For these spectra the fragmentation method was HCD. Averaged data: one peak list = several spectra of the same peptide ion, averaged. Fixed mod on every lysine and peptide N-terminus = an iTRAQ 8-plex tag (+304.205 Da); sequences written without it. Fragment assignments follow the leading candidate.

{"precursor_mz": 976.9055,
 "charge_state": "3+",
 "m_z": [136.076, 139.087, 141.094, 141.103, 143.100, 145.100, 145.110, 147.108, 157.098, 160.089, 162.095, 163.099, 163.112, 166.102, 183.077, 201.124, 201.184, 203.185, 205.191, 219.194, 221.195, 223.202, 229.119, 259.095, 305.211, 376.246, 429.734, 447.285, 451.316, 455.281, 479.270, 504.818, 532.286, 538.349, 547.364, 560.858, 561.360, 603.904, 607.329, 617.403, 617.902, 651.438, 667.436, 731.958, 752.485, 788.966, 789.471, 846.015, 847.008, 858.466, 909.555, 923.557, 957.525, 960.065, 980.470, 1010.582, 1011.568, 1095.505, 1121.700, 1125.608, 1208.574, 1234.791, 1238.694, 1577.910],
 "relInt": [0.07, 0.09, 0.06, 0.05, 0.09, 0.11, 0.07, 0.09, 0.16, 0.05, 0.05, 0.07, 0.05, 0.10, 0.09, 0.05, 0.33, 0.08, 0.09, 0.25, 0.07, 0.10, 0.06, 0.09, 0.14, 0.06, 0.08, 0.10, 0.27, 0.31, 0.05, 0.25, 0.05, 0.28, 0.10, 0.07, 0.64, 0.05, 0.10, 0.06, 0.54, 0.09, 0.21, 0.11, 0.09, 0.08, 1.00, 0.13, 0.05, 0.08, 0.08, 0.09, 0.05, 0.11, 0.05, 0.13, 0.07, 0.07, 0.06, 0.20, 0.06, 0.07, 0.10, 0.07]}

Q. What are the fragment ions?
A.
451.32,y1 +K
538.35,y2 +S
651.44,y3 +L
752.49,y4 +T
923.56,y6 +GN
1010.58,y7 +S
1125.61,y8 +D
1238.69,y9 +I
909.56,b3 +GKD
455.28,b3++
504.82,b4++ +V
1121.70,b5 +L
561.36,b5++
1234.79,b6 +I
617.90,b6++
667.44,b7++ +V
731.96,b8++ +E
1577.91,b9 +D
789.47,b9++
846.02,b10++ +I
960.07,b12++ +ID
201.12,internal LS
229.12,internal VE
305.21,cleaved tag
1011.57,y7 13C

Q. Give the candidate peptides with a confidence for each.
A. GKDVLIVEDIIDSGNTLSK (confident)

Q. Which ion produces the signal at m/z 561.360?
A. The m/z 561.360 peak is b5++, meaning the first 5 residues (GKDVL), charge 2+.

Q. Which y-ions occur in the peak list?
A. y1, y2, y3, y4, y6, y7, y8 and y9.